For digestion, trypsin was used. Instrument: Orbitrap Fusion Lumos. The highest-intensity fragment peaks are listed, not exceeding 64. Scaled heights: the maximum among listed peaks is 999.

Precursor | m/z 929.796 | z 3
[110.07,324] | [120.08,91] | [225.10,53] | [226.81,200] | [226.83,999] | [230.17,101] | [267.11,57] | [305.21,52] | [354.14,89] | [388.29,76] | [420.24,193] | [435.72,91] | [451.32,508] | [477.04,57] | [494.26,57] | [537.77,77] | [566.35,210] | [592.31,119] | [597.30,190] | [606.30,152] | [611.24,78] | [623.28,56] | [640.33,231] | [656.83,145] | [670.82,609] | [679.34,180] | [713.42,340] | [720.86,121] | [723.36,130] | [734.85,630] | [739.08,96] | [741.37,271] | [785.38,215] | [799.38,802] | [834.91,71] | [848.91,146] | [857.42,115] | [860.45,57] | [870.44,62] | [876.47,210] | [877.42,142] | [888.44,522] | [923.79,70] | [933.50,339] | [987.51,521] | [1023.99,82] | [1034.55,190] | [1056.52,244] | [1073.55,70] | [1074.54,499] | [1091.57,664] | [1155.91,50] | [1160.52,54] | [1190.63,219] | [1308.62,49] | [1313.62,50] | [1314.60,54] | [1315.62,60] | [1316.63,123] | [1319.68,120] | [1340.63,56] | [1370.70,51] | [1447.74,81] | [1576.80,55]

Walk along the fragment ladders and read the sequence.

The precursor's neutral mass is 2786.366 Da, given m/z 929.796 and charge 3+.

The y series is read from the C-terminus and starts from water plus a proton (19.018):
y1 451.32: +432.30 = K(+304.21)
y2 566.35: +115.03 = D
y3 713.42: +147.07 = F
y4 876.47: +163.05 = Y
y5 933.50: +57.03 = G
y6 1034.55: +101.05 = T
y7 1091.57: +57.02 = G
y8 1190.63: +99.06 = V
y9 1319.68: +129.05 = E
y10 1447.74: +128.06 = Q
Gap between the last y ion and the whole peptide (MH+): 1339.63 = a gap, left open

From the N-terminus, the b series, with one proton (1.007) as its origin:
b1 420.24: +419.23 = D with the terminal +304.21
b3 640.33: +220.09 = a gap that could be G + Y
b4 741.37: +101.04 = T
b5 888.44: +147.07 = F
b6 987.51: +99.07 = V
b7 1074.54: +87.03 = S
b9 1340.63: +266.09 = a gap that could be C + Y, or E + H

The steps fix [TMTpro]-D<gap 220.09>TFVS<gap 266.09>QEVGTGYFDK[TMTpro], where a mass stands for residues that they leave open.

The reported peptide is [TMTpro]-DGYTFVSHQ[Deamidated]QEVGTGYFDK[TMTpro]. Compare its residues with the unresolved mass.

220.09: GY, 220.085 by calculation
266.09: HQ[Deamidated], 266.102 by calculation
The peptide's calculated mass is 2786.368 Da.

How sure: 99%
Assigned peaks:
* 799.38 = b11++
* 1091.57 = y7
* 734.85 = b10++
* 670.82 = b9++
* 888.44 = b5
* 987.51 = b6
* 451.32 = y1
* 1074.54 = b7
* 713.42 = y3
* 933.50 = y5
* 110.07 = H immonium
* 741.37 = b4
* 1056.52 = b7-H2O
* 640.33 = b3
* 1190.63 = y8
* 876.47 = y4
* 566.35 = y2
* 420.24 = b1
* 597.30 = b8-H2O++
* 1034.55 = y6
* 606.30 = b8++
* 848.91 = b12++
* 877.42 = b13++
* 723.36 = b4-H2O
* 1319.68 = y9
* 857.42 = y12++
* 120.08 = F immonium
* 354.14 = int. SHQ[Deamidated]
* 1447.74 = y10
* 537.77 = y7-NH3++
* 923.79 = prec-H2O+++
* 1073.55 = y7-H2O
* 870.44 = b5-H2O
* 860.45 = a5
* 267.11 = int. HQ[Deamidated]
* 1340.63 = b9
* 1160.52 = b18-NH3++
* 225.10 = int. SH
* 305.21 = whole tag